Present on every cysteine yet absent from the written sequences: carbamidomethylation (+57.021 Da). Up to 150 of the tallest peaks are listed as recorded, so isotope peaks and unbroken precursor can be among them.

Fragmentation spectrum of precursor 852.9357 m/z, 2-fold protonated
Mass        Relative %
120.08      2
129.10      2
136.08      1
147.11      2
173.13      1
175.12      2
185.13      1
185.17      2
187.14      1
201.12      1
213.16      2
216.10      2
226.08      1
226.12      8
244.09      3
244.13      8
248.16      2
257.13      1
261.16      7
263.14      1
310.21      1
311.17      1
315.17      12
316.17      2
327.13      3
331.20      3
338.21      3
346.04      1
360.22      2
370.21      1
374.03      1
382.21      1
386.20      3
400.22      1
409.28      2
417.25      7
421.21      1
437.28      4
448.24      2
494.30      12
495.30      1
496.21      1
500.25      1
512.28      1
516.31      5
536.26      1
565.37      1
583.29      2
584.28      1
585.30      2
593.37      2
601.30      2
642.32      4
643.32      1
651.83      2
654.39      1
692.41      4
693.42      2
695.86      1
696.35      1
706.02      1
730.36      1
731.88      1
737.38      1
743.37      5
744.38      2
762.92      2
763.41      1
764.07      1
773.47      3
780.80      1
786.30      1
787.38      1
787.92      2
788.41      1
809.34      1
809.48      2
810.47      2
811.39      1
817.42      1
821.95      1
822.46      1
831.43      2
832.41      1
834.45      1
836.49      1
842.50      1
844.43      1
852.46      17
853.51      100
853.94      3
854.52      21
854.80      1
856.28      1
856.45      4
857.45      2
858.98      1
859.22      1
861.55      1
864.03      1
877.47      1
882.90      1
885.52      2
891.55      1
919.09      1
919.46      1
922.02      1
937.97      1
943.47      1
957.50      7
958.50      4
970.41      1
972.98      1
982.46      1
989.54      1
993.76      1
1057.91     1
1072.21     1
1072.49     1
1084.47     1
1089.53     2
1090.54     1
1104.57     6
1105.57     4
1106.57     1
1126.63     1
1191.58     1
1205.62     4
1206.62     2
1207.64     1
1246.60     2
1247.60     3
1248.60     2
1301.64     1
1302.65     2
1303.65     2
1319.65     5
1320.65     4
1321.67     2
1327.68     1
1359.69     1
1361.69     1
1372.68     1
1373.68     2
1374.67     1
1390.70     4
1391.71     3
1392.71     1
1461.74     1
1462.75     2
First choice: [Carbamyl]-SLAANTFTITGHAETK, probability 99%
Modified residues: carbamylation on the N-terminus
Chemical formula: C73H117N21O26
Calculated monoisotopic mass: 1703.8479 Da
Mass error: +5.3 ppm
Bonds covered: 14 of 15
Source protein: Transcription factor BTF3 (BTF3, P20290)
Protein positions: 126-141
Organism: Homo sapiens
Precursor neutral mass: 1703.857 Da
Stretches of unproven order: A13-E14
Fragment ions:
- y1, 147.11
- y2, 248.16
- y4, 448.24
- y5, 585.30
- y6, 642.32
- y7, 743.37
- y8, 856.45
- y9, 957.50
- y10, 1104.57
- y11, 1205.62
- y12, 1319.65
- y13, 1390.70
- y13^2+, 695.86
- y14, 1461.74
- y15^2+, 787.92
- b2, 244.13
- b3, 315.17
- b4, 386.20
- b5, 500.25
- b6, 601.30
- y1-H2O, 129.10
- y12-H2O, 1301.64
- y12-NH3, 1302.65
- y12-NH3^2+, 651.83
- y13-H2O, 1372.68
- y13-NH3, 1373.68
- b2-H2O, 226.12
- b6-H2O, 583.29
- b6-NH3, 584.28
- b7-H2O, 730.36
- precursor-NH3^2+, 844.43
- LA internal, 185.13
- NT internal, 216.10
- AAN internal, 257.13
- LAAN internal, 370.21
- immonium F, 120.08
- b3 M+1, 316.17
- y6 M+1, 643.32
- y7 M+1, 744.38
- y8 M+1, 857.45
- y9 M+1, 958.50
- y10 M+1, 1105.57
- y10 M+2, 1106.57
- y11 M+1, 1206.62
- y12-NH3 M+1, 1303.65
- y12 M+1, 1320.65
- y13 M+1, 1391.71
- y13 M+2, 1392.71

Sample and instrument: Source organism: Homo sapiens. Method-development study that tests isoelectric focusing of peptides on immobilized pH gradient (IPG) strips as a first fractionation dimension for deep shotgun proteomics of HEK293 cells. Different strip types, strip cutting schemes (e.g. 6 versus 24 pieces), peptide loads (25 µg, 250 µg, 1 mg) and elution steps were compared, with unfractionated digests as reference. Experimental condition: run type: fraction series; strain: HEK293; material: cells; fraction: 12. Fragment ions were generated by HCD.